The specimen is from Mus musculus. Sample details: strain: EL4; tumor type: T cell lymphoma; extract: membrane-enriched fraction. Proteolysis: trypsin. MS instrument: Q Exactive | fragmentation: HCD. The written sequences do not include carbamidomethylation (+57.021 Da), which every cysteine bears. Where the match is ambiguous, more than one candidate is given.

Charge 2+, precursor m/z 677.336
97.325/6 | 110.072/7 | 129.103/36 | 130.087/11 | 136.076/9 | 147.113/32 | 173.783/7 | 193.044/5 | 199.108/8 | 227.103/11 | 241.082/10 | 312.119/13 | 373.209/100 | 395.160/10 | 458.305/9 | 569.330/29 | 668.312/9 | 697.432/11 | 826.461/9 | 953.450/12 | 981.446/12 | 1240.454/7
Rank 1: [Gln->pyro-Glu]-QEATDEKPVPEK (99%)
PTMs: cyclisation to pyroglutamate on the N-terminus
Elemental formula: C58H92N14O23
Monoisotopic mass: 1352.6460 Da
Matched intensity: 80%
Backbone bonds with an ion: 7 of 11
Source protein: Proliferation marker protein Ki-67 (Mki67, E9PVX6)
Species: Mus musculus
Measured neutral mass: 1352.657 Da
Peak labels: y(1)-H2O = 129.103, y(1)-NH3 = 130.087, y(1) = 147.113, int PE-CO = 199.108, int PE = 227.103, b(2) = 241.082, b(3) = 312.119, y(3) = 373.209, b(4)-H2O = 395.160, y(5) = 569.330, y(6) = 697.432, y(7) = 826.461, b(9) = 981.446